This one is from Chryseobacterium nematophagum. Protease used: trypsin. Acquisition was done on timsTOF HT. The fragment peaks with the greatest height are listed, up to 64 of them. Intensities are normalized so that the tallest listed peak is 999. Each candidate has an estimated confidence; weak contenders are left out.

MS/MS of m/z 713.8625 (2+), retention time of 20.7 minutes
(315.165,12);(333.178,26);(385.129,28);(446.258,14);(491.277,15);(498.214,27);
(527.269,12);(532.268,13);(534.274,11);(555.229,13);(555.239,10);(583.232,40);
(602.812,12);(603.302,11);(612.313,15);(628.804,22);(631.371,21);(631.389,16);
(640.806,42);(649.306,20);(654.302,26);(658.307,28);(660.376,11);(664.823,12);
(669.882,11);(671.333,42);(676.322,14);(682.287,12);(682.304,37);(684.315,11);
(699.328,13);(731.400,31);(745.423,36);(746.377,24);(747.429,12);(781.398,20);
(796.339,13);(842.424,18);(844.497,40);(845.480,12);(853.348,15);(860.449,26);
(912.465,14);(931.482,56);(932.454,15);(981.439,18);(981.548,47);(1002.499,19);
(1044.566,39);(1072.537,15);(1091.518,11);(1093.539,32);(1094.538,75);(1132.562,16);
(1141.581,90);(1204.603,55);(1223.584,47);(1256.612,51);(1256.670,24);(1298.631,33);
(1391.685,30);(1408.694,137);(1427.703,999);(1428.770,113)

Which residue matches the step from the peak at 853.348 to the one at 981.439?
A difference of 128.091 is observed; it matches lysine (K), residue mass 128.095.

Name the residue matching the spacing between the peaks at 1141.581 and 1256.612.
The observed gap, 115.031, agrees with the residue mass of aspartate (D), 115.027.

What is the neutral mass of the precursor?
1425.710 Da, i.e. (m/z − 1.00728) × 2.

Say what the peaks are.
[(315.17, "y3-H2O"), (333.18, "y3"), (446.26, "y4"), (491.28, "y9(2+)"), (555.24, "a5"), (583.23, "b5"), (628.80, "y11(2+)"), (631.37, "y6"), (640.81, "b12(2+)"), (654.30, "a6"), (682.30, "b6"), (745.42, "y7"), (796.34, "b7"), (844.50, "y8"), (853.35, "b8"), (981.44, "b9"), (981.55, "y9"), (1094.54, "b10"), (1141.58, "y10"), (1223.58, "b11"), (1256.61, "y11")]

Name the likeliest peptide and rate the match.
#1 GIDC[+57.0215]HVNGKIEGK (0.99)